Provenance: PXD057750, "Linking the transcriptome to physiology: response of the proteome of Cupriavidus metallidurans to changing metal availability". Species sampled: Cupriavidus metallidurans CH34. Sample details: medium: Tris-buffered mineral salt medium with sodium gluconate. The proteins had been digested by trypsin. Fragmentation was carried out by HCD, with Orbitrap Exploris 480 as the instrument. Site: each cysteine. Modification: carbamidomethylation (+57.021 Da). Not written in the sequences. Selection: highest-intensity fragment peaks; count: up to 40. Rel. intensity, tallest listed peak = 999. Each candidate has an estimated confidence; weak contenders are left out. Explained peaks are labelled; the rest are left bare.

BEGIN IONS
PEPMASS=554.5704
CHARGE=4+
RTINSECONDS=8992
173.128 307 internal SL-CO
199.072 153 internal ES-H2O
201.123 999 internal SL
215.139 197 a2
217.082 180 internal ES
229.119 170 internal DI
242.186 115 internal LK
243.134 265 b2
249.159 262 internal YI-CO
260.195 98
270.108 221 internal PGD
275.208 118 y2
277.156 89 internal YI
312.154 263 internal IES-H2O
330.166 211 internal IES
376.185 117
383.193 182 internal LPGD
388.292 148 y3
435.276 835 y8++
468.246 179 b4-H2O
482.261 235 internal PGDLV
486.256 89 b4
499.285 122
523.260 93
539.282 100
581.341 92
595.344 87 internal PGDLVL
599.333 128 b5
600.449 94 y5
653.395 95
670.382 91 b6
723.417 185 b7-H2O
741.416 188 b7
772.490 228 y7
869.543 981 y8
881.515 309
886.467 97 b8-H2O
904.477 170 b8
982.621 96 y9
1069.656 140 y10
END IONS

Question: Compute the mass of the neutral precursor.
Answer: The m/z less the proton mass (1.00728), all multiplied by 4, is 2214.252 Da.

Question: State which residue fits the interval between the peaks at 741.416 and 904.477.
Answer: gap=163.061; residue=tyrosine (Y); residue mass=163.063

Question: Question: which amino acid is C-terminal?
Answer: Residue: lysine (K).

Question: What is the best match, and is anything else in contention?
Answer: ELKDIAAYIESLPGDLVLKK (secure)

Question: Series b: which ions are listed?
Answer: b2, b4, b5, b6, b7 and b8.

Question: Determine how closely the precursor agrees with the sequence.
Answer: A theoretical m/z of 554.5701 puts the error at +0.6 ppm.

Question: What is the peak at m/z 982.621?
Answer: You are looking at y9 at m/z 982.621, which corresponds to the last 9 residues (LPGDLVLKK), charge 1+.